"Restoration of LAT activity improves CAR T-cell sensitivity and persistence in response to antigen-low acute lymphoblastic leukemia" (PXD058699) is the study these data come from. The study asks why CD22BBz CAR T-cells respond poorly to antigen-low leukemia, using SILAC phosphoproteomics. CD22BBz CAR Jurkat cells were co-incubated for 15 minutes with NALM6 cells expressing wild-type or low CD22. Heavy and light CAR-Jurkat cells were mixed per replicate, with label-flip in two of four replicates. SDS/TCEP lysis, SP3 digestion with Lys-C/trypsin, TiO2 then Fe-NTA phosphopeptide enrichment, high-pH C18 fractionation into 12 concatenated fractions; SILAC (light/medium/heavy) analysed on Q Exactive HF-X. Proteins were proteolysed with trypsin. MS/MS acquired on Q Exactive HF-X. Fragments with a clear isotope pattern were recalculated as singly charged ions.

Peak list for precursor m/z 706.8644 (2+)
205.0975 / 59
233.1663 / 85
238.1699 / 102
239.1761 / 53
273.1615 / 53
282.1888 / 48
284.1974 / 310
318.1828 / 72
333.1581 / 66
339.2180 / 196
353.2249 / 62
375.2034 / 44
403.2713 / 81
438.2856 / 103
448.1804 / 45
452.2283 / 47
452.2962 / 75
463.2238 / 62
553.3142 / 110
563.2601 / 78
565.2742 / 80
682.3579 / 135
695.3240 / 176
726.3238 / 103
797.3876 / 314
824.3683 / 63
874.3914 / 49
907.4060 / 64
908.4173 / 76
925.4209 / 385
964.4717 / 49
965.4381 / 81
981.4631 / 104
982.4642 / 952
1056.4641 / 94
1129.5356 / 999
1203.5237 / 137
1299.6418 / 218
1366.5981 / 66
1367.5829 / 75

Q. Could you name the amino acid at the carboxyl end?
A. K, that is, lysine.

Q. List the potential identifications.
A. IGIFGQDEDVTSK(+4)
Reliability: confident

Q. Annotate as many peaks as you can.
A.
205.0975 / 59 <FG internal>
233.1663 / 85 <none>
238.1699 / 102 <y2>
239.1761 / 53 <none>
273.1615 / 53 <none>
282.1888 / 48 <none>
284.1974 / 310 <b3>
318.1828 / 72 <GIF internal>
333.1581 / 66 <FGQ internal>
339.2180 / 196 <y3>
353.2249 / 62 <none>
375.2034 / 44 <GIFG internal>
403.2713 / 81 <none>
438.2856 / 103 <y4>
448.1804 / 45 <FGQD internal>
452.2283 / 47 <none>
452.2962 / 75 <none>
463.2238 / 62 <y8^2>
553.3142 / 110 <y5>
563.2601 / 78 <none>
565.2742 / 80 <y10^2>
682.3579 / 135 <y6>
695.3240 / 176 <none>
726.3238 / 103 <none>
797.3876 / 314 <y7>
824.3683 / 63 <none>
874.3914 / 49 <none>
907.4060 / 64 <none>
908.4173 / 76 <y8-NH3>
925.4209 / 385 <none>
964.4717 / 49 <none>
965.4381 / 81 <y9-NH3>
981.4631 / 104 <none>
982.4642 / 952 <y9>
1056.4641 / 94 <none>
1129.5356 / 999 <y10>
1203.5237 / 137 <none>
1299.6418 / 218 <y12>
1366.5981 / 66 <none>
1367.5829 / 75 <none>